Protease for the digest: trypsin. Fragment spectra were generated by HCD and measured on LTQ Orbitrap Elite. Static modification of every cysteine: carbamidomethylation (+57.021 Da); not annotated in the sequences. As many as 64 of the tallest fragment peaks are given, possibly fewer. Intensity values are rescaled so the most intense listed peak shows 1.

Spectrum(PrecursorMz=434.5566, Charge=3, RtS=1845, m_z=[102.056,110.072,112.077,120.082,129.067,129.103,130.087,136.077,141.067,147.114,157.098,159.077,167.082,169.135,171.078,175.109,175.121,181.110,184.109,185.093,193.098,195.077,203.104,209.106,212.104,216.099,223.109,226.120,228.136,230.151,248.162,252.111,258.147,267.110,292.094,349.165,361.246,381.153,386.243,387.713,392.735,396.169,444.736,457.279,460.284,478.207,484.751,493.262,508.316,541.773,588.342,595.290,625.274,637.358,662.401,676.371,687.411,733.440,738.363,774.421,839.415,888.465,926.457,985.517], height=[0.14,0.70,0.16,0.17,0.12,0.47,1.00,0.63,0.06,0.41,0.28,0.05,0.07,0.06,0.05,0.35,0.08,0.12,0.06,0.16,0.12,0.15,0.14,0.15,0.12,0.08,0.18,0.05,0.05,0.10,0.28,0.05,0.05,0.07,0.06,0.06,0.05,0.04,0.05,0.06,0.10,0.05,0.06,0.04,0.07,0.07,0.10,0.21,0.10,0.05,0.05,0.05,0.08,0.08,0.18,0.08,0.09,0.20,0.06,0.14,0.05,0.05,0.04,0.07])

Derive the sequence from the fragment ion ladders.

The precursor's neutral mass is 1300.648 Da, given m/z 434.5566 and charge 3+.

y series | from C-terminus | start H2O + H+ (19.018):
y1 147.114: +128.096 = K
y2 248.162: +101.048 = T
y3 361.246: +113.084 = L/I
y4 508.316: +147.070 = F
y5 637.358: +129.042 = E
y6 774.421: +137.063 = H
y7 888.465: +114.044 = N
y8 985.517: +97.052 = P
From the last y ion to the intact peptide (MH+): 316.14 = tentatively C(+57.02) + R, order unknown

These singly charged ions give only part of the sequence: {316.14}PNHEFLTK. Each L may be isoleucine.

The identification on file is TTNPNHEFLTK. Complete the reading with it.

316.14: TTN, 316.138 by calculation
Peptide mass: 1300.641 Da (calculated).

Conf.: high
Fragment annotation: [(147.114, "y1 +K"), (248.162, "y2 +T"), (361.246, "y3 +L"), (508.316, "y4 +F"), (637.358, "y5 +E"), (774.421, "y6 +H"), (387.713, "y6^2+"), (888.465, "y7 +N"), (444.736, "y7^2+"), (985.517, "y8 +P"), (493.262, "y8^2+"), (203.104, "b2 +TT"), (129.103, "y1-H2O"), (130.087, "y1-NH3"), (230.151, "y2-H2O"), (484.751, "y8-NH3^2+"), (541.773, "y9-NH3^2+"), (185.093, "b2-H2O"), (175.109, "a2"), (184.109, "internal NP-CO"), (212.104, "internal NP"), (216.099, "internal TN"), (252.111, "internal NH"), (267.110, "internal HE"), (349.165, "internal PNH"), (381.153, "internal NHE"), (478.207, "internal PNHE"), (625.274, "internal PNHEF"), (738.363, "internal PNHEFL"), (102.056, "E immonium"), (110.072, "H immonium"), (120.082, "F immonium")]